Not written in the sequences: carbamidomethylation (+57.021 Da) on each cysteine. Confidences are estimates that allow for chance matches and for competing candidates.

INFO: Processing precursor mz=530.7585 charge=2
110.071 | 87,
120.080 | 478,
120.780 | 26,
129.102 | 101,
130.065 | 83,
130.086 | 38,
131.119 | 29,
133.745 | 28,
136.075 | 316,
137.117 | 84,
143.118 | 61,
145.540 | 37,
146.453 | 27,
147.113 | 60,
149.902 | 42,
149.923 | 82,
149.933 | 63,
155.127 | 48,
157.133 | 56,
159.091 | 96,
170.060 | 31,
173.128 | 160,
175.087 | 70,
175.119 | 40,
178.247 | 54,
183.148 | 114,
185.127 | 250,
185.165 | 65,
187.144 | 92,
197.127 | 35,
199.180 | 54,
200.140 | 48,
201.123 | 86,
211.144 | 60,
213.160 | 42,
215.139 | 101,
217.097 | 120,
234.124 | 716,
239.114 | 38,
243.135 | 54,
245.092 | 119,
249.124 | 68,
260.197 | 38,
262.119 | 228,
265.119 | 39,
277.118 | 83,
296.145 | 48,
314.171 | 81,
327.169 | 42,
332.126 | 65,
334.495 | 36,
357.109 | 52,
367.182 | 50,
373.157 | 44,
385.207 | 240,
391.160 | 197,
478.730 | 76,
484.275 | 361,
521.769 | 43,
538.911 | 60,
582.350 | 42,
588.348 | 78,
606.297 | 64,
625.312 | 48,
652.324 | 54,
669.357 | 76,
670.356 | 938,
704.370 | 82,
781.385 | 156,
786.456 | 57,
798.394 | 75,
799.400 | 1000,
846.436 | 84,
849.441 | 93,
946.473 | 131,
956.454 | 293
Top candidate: NFEWVAER[+10.0083] (99%)
PTMs: a heavy SILAC label on R8
Bonds covered: 7 of 7
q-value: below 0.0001
Protein: Bifunctional phosphoribosylaminoimidazole carboxylase/phosphoribosylaminoimidazole succinocarboxamide synthetase (PAICS, P22234)
Position in protein: 248-255
Species: Homo sapiens
Observed mass: 1059.502 Da
Ion assignments: F immonium = 120.080, W immonium = 159.091, y1 = 185.127, a2 = 234.124, b2-NH3 = 245.092, FE-CO internal = 249.124, b2 = 262.119, FE internal = 277.118, y2 = 314.171, y5-NH3(2+) = 327.169, y3 = 385.207, b3 = 391.160, y4 = 484.275, y5 = 670.356, y6-H2O = 781.385, y6 = 799.400, y7 = 946.473

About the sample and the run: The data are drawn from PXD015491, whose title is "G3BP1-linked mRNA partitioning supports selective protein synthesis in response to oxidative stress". Species: Homo sapiens. Sample details: strain: PC-3; material: cells; extract: streptavidin pull-down of APEX-biotinylated proteins; silac mix: light empty-vector APEX control and heavy APEX-G3BP1. Proteins were digested with trypsin. These are HCD spectra acquired on Orbitrap Fusion Lumos.